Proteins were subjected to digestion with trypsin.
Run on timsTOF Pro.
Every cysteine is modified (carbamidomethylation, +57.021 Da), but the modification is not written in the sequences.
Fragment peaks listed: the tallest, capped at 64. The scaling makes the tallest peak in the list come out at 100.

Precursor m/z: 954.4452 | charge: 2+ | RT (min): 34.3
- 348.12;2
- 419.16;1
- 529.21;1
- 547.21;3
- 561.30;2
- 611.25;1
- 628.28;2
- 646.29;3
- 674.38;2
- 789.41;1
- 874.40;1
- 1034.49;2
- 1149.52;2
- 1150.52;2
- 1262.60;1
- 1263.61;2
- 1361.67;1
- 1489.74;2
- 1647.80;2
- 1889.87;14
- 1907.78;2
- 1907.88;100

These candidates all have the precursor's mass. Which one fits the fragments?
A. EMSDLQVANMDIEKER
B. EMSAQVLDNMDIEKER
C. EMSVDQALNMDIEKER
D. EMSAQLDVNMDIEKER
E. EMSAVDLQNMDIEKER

(B)
Matched b and y ions per candidate: 7 for A, 14 for B, 7 for C, 11 for D and 9 for E.

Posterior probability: 99%
Fragment matches:
561.30 y4
674.38 y5
789.41 y6
1034.49 y8
1149.52 y9
1262.60 y10
1361.67 y11
1489.74 y12
1647.80 y14
348.12 b3
419.16 b4
547.21 b5
646.29 b6
874.40 b8
529.21 b5-H2O
628.28 b6-H2O
1907.88 parent
1150.52 y9 M+1
1263.61 y10 M+1